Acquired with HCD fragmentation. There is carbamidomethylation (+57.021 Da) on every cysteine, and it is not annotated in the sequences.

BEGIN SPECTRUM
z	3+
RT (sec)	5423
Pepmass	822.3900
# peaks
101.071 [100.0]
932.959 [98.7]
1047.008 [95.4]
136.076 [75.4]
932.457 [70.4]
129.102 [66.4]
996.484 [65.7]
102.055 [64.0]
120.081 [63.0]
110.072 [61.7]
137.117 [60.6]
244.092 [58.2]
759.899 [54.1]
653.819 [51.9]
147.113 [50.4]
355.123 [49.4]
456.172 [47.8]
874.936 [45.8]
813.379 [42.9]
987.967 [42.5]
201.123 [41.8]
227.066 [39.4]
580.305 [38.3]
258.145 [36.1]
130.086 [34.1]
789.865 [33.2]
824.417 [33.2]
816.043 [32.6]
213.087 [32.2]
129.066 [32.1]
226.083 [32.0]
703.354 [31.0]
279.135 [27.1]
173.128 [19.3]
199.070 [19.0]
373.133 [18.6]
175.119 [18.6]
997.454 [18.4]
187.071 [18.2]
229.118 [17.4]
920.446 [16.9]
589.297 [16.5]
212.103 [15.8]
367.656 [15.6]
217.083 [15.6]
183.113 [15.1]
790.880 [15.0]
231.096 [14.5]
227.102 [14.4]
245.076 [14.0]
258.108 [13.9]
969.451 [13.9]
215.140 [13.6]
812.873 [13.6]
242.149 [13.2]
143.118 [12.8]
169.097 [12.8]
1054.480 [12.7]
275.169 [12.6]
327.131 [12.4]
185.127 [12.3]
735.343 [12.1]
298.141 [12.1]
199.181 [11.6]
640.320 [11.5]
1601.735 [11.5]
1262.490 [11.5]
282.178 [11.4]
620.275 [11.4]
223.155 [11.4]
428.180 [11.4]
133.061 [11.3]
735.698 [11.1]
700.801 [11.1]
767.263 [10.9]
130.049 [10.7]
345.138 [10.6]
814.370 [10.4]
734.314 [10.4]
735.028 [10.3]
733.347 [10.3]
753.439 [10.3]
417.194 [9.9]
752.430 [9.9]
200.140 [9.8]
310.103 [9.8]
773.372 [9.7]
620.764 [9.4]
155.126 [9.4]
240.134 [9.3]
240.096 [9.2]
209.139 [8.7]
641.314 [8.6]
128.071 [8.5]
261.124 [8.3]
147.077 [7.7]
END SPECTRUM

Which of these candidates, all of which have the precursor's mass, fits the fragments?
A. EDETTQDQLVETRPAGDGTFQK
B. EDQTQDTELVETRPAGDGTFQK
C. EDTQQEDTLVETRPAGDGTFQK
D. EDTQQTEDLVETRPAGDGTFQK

EDQTQDTELVETRPAGDGTFQK, candidate B.

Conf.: 99%
Peak assignments:
mz,ion
101.071,imm. Q
932.959,y17++ iso1
1047.008,y19++
932.457,y17++
129.102,y1-H2O
996.484,y18++
102.055,a1
120.081,imm. F
244.092,int. DQ
759.899,y14++
653.819,y12++
147.113,y1
355.123,b3-H2O
456.172,b4-H2O
874.936,y16++
813.379,b14-NH3++
987.967,y18-NH3++
201.123,int. VE-CO
227.066,b2-H2O
580.305,y5
258.145,y2-NH3
130.086,y1-NH3
824.417,y15++
213.087,int. TE-H2O
129.066,int. AG
703.354,y13++
373.133,b3
229.118,int. VE
920.446,y9
589.297,y11++
217.083,a2
231.096,int. TE
245.076,b2
812.873,b14-H2O++
169.097,int. PA
275.169,y2
345.138,a3